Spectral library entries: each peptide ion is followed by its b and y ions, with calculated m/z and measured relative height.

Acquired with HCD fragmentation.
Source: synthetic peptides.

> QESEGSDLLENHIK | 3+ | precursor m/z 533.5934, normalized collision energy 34
pk 147.113 61 = y1
pk 258.108 12 = b2
pk 260.197 22 = y2
pk 377.216 15 = y6^2
pk 397.256 19 = y3
pk 433.758 31 = y7^2
pk 491.272 4 = y8^2
pk 511.299 38 = y4
pk 534.788 4 = y9^2
pk 563.299 14 = y10^2
pk 627.820 4 = y11^2
pk 640.341 100 = y5
pk 671.336 4 = y12^2
pk 733.263 12 = b7
pk 753.425 100 = y6
pk 866.509 42 = y7
pk 981.536 15 = y8
pk 1068.568 6 = y9
pk 1125.590 17 = y10

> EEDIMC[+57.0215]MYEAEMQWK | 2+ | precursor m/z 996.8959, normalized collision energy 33
pk 147.113 27 = y1
pk 259.092 19 = b2
pk 333.192 66 = y2
pk 374.119 100 = b3
pk 461.251 29 = y3
pk 487.203 17 = b4
pk 592.291 54 = y4
pk 721.334 31 = y5
pk 778.275 7 = b6
pk 792.371 42 = y6
pk 921.413 40 = y7
pk 1084.477 55 = y8
pk 1215.517 33 = y9
pk 1375.548 33 = y10
pk 1506.588 24 = y11

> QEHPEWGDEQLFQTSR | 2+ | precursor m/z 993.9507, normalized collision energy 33
pk 175.119 28 = y1
pk 258.108 12 = b2
pk 262.151 8 = y2
pk 363.199 11 = y3
pk 395.167 40 = b3
pk 491.257 4 = y4
pk 638.326 14 = y5
pk 796.871 11 = y13^2
pk 865.400 16 = y14^2
pk 879.468 12 = y7
pk 1008.511 32 = y8
pk 1180.559 35 = y10
pk 1366.639 37 = y11
pk 1495.681 19 = y12
pk 1592.734 100 = y13

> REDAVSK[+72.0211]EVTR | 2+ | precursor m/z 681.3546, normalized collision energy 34
pk 175.119 46 = y1
pk 276.167 2 = y2
pk 286.145 7 = b5^2
pk 286.151 7 = b2
pk 375.235 10 = y3
pk 401.178 39 = b3
pk 472.215 3 = b4
pk 494.241 4 = b8^2
pk 504.278 28 = y4
pk 571.283 10 = b5
pk 594.299 3 = b10^2
pk 658.315 1 = b6
pk 704.394 100 = y5
pk 791.426 6 = y6
pk 858.432 8 = b7
pk 890.494 6 = y7
pk 961.531 42 = y8
pk 987.474 26 = b8
pk 1076.558 12 = y9
pk 1086.543 10 = b9
pk 1187.590 10 = b10
pk 1205.601 17 = y10

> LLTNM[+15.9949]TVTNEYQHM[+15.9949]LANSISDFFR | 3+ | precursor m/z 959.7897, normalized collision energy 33
pk 175.119 100 = y1
pk 227.175 55 = b2
pk 469.256 36 = y3
pk 671.315 18 = y5
pk 985.474 43 = y8
pk 1047.485 20 = b18^2
pk 1056.511 37 = y9
pk 1169.595 37 = y10

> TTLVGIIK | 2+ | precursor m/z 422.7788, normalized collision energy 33
pk 147.113 82 = y1
pk 203.103 54 = b2
pk 260.197 100 = y2
pk 430.302 84 = y4
pk 529.371 81 = y5
pk 642.455 94 = y6
pk 743.503 22 = y7

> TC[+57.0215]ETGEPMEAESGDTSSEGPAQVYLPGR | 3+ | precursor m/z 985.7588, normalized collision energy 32
pk 175.119 22 = y1
pk 232.140 8 = y2
pk 262.086 7 = b2
pk 329.193 100 = y3
pk 391.128 5 = b3
pk 442.277 28 = y4
pk 492.176 4 = b4
pk 500.782 1 = y9^2
pk 529.293 6 = y10^2
pk 549.197 3 = b5
pk 605.341 29 = y5
pk 678.240 14 = b6
pk 680.846 1 = y13^2
pk 704.409 21 = y6
pk 832.468 3 = y7
pk 903.505 6 = y8
pk 906.333 4 = b8
pk 925.432 1 = y18^2
pk 1000.557 12 = y9
pk 1035.376 1 = b9
pk 1057.579 24 = y10
pk 1106.413 3 = b10
pk 1186.621 4 = y11
pk 1235.455 1 = b11
pk 1273.654 2 = y12
pk 1360.686 2 = y13
pk 1461.733 4 = y14
pk 1576.760 1 = y15
pk 1720.814 2 = y17

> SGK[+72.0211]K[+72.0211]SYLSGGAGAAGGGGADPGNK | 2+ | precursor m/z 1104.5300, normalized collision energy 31
pk 145.061 1 = b2
pk 147.113 2 = y1
pk 261.156 4 = y2
pk 318.177 6 = y3
pk 345.177 32 = b3
pk 415.230 100 = y4
pk 530.257 4 = y5
pk 545.293 15 = b4
pk 601.294 1 = y6
pk 607.281 1 = y16^2
pk 632.325 10 = b5
pk 658.315 3 = y7
pk 690.344 2 = b14^2
pk 715.337 6 = y8
pk 747.365 1 = b16^2
pk 772.358 8 = y9
pk 788.871 1 = y19^2
pk 795.388 6 = b6
pk 829.380 22 = y10
pk 900.417 20 = y11
pk 908.472 9 = b7
pk 932.445 3 = y21^2
pk 971.454 6 = y12
pk 995.504 2 = b8
pk 1028.476 16 = y13
pk 1032.503 2 = y22^2
pk 1052.526 2 = b9
pk 1061.014 1 = y23^2
pk 1099.513 7 = y14
pk 1109.547 1 = b10
pk 1156.534 13 = y15
pk 1180.584 3 = b11
pk 1213.556 23 = y16
pk 1237.606 1 = b12
pk 1300.588 34 = y17
pk 1308.643 1 = b13
pk 1379.680 1 = b14
pk 1413.672 9 = y18
pk 1493.723 1 = b16
pk 1576.735 10 = y19
pk 1663.767 8 = y20
pk 1678.803 2 = b19
pk 1793.830 2 = b20
pk 1863.883 2 = y21

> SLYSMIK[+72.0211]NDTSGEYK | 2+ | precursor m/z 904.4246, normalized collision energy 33
pk 147.113 11 = y1
pk 201.123 45 = b2
pk 310.176 29 = y2
pk 364.187 19 = b3
pk 439.219 4 = y3
pk 451.219 15 = b4
pk 496.240 19 = y4
pk 557.257 2 = y9^2
pk 582.259 6 = b5
pk 583.272 28 = y5
pk 613.799 3 = y10^2
pk 679.319 1 = y11^2
pk 684.320 32 = y6
pk 685.319 8 = b12^2
pk 695.343 5 = b6
pk 799.347 27 = y7
pk 913.390 73 = y8
pk 1113.506 100 = y9
pk 1226.590 50 = y10
pk 1357.630 23 = y11
pk 1444.662 34 = y12
pk 1607.726 9 = y13

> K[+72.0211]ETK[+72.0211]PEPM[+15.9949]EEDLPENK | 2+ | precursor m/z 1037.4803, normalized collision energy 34
pk 147.113 10 = y1
pk 261.156 22 = y2
pk 330.166 77 = b2
pk 431.214 73 = b3
pk 487.251 100 = y4
pk 600.335 19 = y5
pk 609.271 16 = y10^2
pk 631.330 14 = b4
pk 715.362 14 = y6
pk 937.422 15 = y15^2
pk 973.447 15 = y8
pk 1217.535 33 = y10
pk 1443.631 56 = y12